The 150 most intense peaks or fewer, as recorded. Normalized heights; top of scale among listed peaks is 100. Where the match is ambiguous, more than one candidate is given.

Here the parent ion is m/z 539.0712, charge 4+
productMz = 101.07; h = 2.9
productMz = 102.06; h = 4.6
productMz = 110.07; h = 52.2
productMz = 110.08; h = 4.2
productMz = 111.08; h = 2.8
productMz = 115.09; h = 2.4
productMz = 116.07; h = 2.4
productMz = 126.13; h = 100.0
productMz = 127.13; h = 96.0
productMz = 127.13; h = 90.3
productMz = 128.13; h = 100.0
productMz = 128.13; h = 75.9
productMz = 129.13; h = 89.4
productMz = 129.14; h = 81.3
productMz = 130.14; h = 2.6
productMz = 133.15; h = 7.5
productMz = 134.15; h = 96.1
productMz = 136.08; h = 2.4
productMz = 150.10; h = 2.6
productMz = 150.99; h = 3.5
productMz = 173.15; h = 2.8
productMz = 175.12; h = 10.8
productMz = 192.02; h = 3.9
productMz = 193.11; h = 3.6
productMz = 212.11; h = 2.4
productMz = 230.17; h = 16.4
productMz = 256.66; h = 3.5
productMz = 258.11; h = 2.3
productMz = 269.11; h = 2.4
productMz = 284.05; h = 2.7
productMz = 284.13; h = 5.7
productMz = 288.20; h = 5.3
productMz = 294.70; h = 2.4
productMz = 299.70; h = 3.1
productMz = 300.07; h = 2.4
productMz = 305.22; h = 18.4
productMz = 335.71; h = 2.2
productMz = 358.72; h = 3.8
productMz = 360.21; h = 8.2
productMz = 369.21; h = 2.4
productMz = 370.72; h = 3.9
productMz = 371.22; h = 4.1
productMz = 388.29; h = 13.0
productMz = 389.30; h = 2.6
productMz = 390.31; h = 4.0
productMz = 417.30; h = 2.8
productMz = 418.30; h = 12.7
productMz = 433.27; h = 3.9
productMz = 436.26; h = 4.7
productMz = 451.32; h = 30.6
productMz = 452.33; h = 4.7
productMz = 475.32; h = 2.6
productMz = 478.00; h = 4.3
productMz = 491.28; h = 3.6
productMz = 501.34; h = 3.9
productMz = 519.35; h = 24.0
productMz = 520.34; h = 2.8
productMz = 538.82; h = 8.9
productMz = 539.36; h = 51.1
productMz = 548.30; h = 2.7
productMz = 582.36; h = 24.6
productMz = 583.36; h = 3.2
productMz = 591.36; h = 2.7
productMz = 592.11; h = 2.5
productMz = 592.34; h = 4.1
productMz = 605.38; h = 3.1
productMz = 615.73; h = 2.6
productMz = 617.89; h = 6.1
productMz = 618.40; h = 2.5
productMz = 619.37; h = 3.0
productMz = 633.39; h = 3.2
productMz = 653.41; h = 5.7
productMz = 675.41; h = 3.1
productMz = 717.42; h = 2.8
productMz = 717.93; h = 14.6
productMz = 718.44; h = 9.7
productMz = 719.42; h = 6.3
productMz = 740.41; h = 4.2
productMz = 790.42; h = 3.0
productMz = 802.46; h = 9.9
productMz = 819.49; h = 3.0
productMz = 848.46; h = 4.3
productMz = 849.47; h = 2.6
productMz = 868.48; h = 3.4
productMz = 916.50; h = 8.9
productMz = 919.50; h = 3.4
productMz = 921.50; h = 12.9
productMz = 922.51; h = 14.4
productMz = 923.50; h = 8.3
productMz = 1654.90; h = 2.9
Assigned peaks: y1 +K(tmtpro) 451.32; y2 +M 582.36; y3 +H 719.42; y3(2+) 360.21; y4 +E 848.46; y5 +A 919.50; y10(2+) 868.48; b1 +(tmtpro)-L 418.30; b2 +T 519.35; b5 +PAD 802.46; b6(2+) +K(tmtpro) 617.89; b7(2+) +A 653.41; b8(2+) +E 717.93; b2-18 501.34; a1 390.31; int HM 269.11; int PAD 284.13; int ADK(tmtpro) 619.37; int K(tmtpro)AE 633.39; int PADK(tmtpro)AE 916.50; immonium E 102.06; immonium H 110.07; cleaved tag 305.22; reporter ion 126.13; reporter ion 127.13; reporter ion 127.13; reporter ion 128.13; reporter ion 128.13; reporter ion 129.13; reporter ion 129.14; reporter ion 130.14; reporter ion 133.15; reporter ion 134.15; immonium H M+1 111.08; y1 M+1 452.33; y2 M+1 583.36; b8(2+) M+1 718.44; y4 M+1 849.47
Peptide: (tmtpro)-LTPADK(tmtpro)AEHMK(tmtpro) (near certain)
Molecular formula: C77[13C]21H164N18[15N]6O26S
Calculated mass: 2152.2496 Da
Precursor error: +2.8 ppm
Matched intensity: 79%
Cleavages seen: 8 of 10
Protein's organism: Mus musculus

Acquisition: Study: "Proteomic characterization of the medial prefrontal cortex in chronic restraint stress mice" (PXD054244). Source species: Mus musculus. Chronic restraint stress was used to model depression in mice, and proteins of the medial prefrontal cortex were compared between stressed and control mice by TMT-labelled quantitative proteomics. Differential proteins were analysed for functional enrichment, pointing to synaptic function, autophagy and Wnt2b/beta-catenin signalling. Sample details: material: medial prefrontal cortex. Protease for the digest: trypsin. Spectra from Orbitrap Fusion Lumos.